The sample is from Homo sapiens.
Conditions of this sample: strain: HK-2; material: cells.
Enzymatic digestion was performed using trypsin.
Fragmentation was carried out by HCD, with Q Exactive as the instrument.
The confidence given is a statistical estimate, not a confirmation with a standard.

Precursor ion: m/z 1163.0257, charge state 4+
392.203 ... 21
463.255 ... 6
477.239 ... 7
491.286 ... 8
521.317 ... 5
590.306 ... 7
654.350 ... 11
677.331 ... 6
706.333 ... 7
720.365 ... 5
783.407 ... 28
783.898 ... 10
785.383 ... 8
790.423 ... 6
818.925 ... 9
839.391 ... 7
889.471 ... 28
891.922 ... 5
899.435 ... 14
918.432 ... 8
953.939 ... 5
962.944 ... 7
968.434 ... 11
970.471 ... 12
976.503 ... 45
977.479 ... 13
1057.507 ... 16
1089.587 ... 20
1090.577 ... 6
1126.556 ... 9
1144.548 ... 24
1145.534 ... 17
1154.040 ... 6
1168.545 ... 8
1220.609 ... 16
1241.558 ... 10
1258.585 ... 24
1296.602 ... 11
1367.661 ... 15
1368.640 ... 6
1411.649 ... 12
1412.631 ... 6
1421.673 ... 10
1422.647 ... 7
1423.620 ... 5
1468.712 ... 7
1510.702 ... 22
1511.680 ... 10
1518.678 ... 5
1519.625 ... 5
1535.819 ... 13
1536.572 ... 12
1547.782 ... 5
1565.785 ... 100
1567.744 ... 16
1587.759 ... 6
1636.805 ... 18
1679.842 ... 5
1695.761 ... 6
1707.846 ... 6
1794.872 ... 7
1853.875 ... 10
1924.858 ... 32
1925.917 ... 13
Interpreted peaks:
| m/z | ion |
|---|---|
| 491.29 | y5+ |
| 654.35 | y6+ |
| 785.38 | y7+ |
| 899.44 | y8+ |
| 970.47 | y9+ |
| 1057.51 | y10+ |
| 1144.55 | y11+ |
| 1258.59 | y12+ |
| 720.37 | b6+ |
| 1241.56 | y12-NH3+ |
| 1518.68 | y14-NH3+ |
| 977.48 | b8-H2O+ |
Possible sequences:
- LYDINTFQC(cam)FVSC(cam)NPQDQHTDAIC(cam)SVNYNSSANMYVTGSK (low)
Precursor neutral mass: 4648.074 Da